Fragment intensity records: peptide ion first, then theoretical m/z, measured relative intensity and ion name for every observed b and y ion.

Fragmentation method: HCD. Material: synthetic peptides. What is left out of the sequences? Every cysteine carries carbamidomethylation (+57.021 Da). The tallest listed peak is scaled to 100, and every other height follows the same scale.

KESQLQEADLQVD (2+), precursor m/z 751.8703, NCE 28
134.045, 15 <y1>
233.113, 82 <y2>
258.145, 4 <b2>
345.177, 5 <b3>
357.693, 2 <b6^2+>
361.172, 18 <y3>
422.214, 6 <b7^2+>
457.733, 6 <b8^2+>
473.235, 13 <b4>
474.256, 5 <y4>
515.246, 55 <b9^2+>
571.788, 35 <b10^2+>
586.320, 33 <b5>
589.283, 2 <y5>
635.817, 38 <b11^2+>
660.320, 2 <y6>
685.352, 30 <b12^2+>
714.378, 37 <b6>
789.362, 3 <y7>
843.421, 27 <b7>
914.458, 29 <b8>
917.421, 3 <y8>
1029.485, 100 <b9>
1030.505, 25 <y9>
1142.569, 51 <b10>
1270.627, 53 <b11>

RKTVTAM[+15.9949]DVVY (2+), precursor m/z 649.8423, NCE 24
182.081, 10 <y1>
281.150, 14 <y2>
402.723, 2 <b7^2+>
460.237, 25 <b8^2+>
485.319, 3 <b4>
509.771, 87 <b9^2+>
559.305, 100 <b10^2+>
586.367, 2 <b5>
657.404, 2 <b6>
804.440, 3 <b7>
919.467, 5 <b8>
1018.535, 19 <b9>

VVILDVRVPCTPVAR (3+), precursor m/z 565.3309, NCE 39
175.119, 16 <y1>
199.144, 23 <b2>
246.156, 2 <y2>
312.228, 2 <b3>
400.708, 2 <y7^2+>
442.277, 6 <y4>
528.293, 3 <y9^2+>
543.325, 2 <y5>
577.827, 100 <y10^2+>
635.340, 18 <y11^2+>
691.882, 17 <y12^2+>
703.356, 2 <y6>
748.424, 34 <y13^2+>
797.958, 5 <y14^2+>
800.408, 26 <y7>
899.477, 8 <y8>
1055.578, 1 <y9>

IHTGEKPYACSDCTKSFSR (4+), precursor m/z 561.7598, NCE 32
175.119, 8 <y1>
251.150, 76 <b2>
262.151, 4 <y2>
312.677, 4 <y5^2+>
352.198, 8 <b3>
363.201, 3 <y6^2+>
382.208, 1 <b7^2+>
409.219, 12 <y3>
443.216, 23 <y7^2+>
496.251, 65 <y4>
500.729, 3 <y8^2+>
526.894, 27 <y13^3+>
538.262, 5 <b5>
544.245, 14 <y9^2+>
569.592, 12 <y14^3+>
612.607, 2 <y15^3+>
624.261, 35 <y10^2+>
624.346, 14 <y5>
631.614, 14 <y16^3+>
659.779, 55 <y11^2+>
665.296, 88 <y17^3+>
666.357, 4 <b6>
680.304, 3 <b12^2+>
710.983, 8 <y18^3+>
725.394, 13 <y6>
741.311, 34 <y12^2+>
789.837, 100 <y13^2+>
853.885, 7 <y14^2+>
885.425, 11 <y7>
946.917, 2 <y16^2+>
997.441, 2 <y17^2+>
1000.452, 7 <y8>
1087.484, 12 <y9>
1247.514, 8 <y10>
1318.551, 7 <y11>
1481.615, 1 <y12>

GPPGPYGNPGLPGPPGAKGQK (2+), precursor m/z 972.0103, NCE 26
147.113, 2 <y1>
155.081, 14 <b2>
252.134, 4 <b3>
309.156, 6 <b4>
332.193, 11 <y3>
460.288, 5 <y4>
531.325, 2 <y5>
569.272, 11 <b6>
626.293, 8 <b7>
685.399, 4 <y7>
740.336, 19 <b8>
782.452, 16 <y8>
817.936, 14 <y17^2+>
837.389, 4 <b9>
839.473, 5 <y9>
894.410, 4 <b10>
894.973, 32 <y19^2+>
898.958, 6 <b20^2+>
936.526, 100 <y10>
943.500, 17 <y20^2+>
1007.495, 56 <b11>
1049.610, 5 <y11>
1104.547, 1 <b12>
1106.632, 3 <y12>
1161.569, 8 <b13>
1203.684, 45 <y13>
1258.621, 1 <b14>
1317.727, 4 <y14>
1374.749, 6 <y15>
1483.733, 2 <b17>
1611.828, 3 <b18>
1634.865, 4 <y17>
1691.886, 5 <y18>
1788.939, 13 <y19>

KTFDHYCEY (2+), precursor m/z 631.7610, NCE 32
182.081, 70 <y1>
230.150, 14 <b2>
311.124, 11 <y2>
315.156, 11 <b5^2+>
377.218, 7 <b3>
396.687, 23 <b6^2+>
471.154, 35 <y3>
476.703, 58 <b7^2+>
492.245, 26 <b4>
541.224, 61 <b8^2+>
629.304, 100 <b5>
634.218, 9 <y4>
771.277, 35 <y5>
792.367, 74 <b6>
886.304, 16 <y6>
952.398, 35 <b7>
1033.372, 37 <y7>
1081.441, 30 <b8>
1134.420, 63 <y8>

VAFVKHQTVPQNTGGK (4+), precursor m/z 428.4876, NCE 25
131.081, 3 <y3^2+>
147.113, 37 <y1>
171.113, 69 <b2>
181.605, 6 <y4^2+>
204.134, 27 <y2>
238.627, 4 <y5^2+>
261.156, 100 <y3>
318.181, 17 <b3>
337.531, 6 <b9^3+>
351.182, 29 <y7^2+>
362.203, 83 <y4>
369.882, 3 <b10^3+>
400.717, 5 <y8^2+>
405.735, 3 <b7^2+>
412.568, 5 <b11^3+>
456.259, 50 <b8^2+>
476.246, 98 <y5>
505.793, 83 <b9^2+>
514.279, 9 <y14^3+>
515.270, 3 <y10^2+>
522.279, 6 <b15^3+>
554.319, 19 <b10^2+>
618.348, 30 <b11^2+>
675.370, 16 <b12^2+>
701.358, 32 <y7>
911.510, 11 <b8>
1010.578, 22 <b9>

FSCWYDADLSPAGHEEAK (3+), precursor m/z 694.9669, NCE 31
147.113, 7 <y1>
218.150, 14 <y2>
235.108, 11 <b2>
307.151, 1 <y5^2+>
335.661, 2 <y6^2+>
347.193, 4 <y3>
371.180, 2 <y7^2+>
395.138, 14 <b3>
419.706, 46 <y8^2+>
463.222, 14 <y9^2+>
476.235, 9 <y4>
519.764, 2 <y10^2+>
577.278, 2 <y11^2+>
581.218, 4 <b4>
612.796, 5 <y12^2+>
613.294, 11 <y5>
670.315, 29 <y6>
741.353, 18 <y7>
744.281, 3 <b5>
751.842, 11 <y14^2+>
838.405, 100 <y8>
844.881, 6 <y15^2+>
859.308, 4 <b6>
924.896, 2 <y16^2+>
925.437, 45 <y9>
930.345, 2 <b7>
968.413, 3 <y17^2+>
1038.521, 14 <y10>
1045.372, 9 <b8>
1153.548, 10 <y11>
1224.585, 7 <y12>
1339.612, 10 <y13>
1502.676, 5 <y14>